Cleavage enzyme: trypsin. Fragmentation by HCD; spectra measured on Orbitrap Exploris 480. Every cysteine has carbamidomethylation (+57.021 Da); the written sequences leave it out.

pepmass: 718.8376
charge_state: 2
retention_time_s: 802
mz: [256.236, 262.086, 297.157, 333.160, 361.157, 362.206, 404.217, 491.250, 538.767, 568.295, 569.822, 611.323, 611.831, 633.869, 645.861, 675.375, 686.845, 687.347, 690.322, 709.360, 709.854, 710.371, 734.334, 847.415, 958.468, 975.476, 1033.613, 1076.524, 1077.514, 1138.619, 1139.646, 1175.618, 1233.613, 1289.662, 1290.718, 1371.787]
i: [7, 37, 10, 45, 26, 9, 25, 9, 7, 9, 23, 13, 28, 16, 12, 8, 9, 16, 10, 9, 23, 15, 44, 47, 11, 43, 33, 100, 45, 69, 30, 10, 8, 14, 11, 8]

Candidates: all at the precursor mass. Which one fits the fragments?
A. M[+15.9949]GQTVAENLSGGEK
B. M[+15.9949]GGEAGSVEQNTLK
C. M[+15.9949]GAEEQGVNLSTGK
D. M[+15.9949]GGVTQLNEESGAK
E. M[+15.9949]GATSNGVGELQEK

Pick D, M[+15.9949]GGVTQLNEESGAK. b and y ions matched in the spectrum: 0 for A, 1 for B, 0 for C, 9 for D and 1 for E.

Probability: 99%
Explained peaks:
362.21,y(4)
491.25,y(5)
734.33,y(7)
847.42,y(8)
975.48,y(9)
1076.52,y(10)
538.77,y(10)++
262.09,b(3)
361.16,b(4)
297.16,b(4)-CH4SO
333.16,a(4)
686.85,precursor-CH4SO++